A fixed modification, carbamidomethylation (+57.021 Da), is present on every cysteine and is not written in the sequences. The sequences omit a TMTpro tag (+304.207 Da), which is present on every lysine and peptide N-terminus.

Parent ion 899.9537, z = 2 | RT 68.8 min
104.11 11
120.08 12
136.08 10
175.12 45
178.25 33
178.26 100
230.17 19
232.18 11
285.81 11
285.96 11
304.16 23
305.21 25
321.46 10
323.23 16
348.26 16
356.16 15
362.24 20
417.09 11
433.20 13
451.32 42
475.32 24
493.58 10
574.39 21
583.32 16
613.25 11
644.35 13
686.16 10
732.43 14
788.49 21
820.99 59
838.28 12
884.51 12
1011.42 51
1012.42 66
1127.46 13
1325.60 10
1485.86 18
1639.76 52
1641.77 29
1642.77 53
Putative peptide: GLVVDMNGFEEER
Match confidence: near certain, 99%
Next best: -
Chemical formula: C71[13C]7H124N18[15N]2O26S; Monoisotopic mass: 1797.8892 Da; Matched intensity: 26%; Protein: Alanine--tRNA ligase, cytoplasmic (Aars1, Q8BGQ7); Residues: 433-445; Organism: Mus musculus; Observed mass: 1797.893 Da; Residues whose order the peaks leave open: V4-D5, M6-E10
Annotation:
120.08 F immonium
175.12 y1
304.16 y2
305.21 cleaved tag
362.24 b1
433.20 y3
475.32 b2
574.39 b3
788.49 b5
1011.42 y8

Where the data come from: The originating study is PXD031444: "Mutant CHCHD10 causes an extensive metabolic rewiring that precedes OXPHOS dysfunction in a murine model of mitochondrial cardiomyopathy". The sample material stems from Mus musculus. Sample details: material: heart. Enzyme used for proteolysis: trypsin. Precursors were fragmented using HCD; instrument: Orbitrap Fusion Lumos.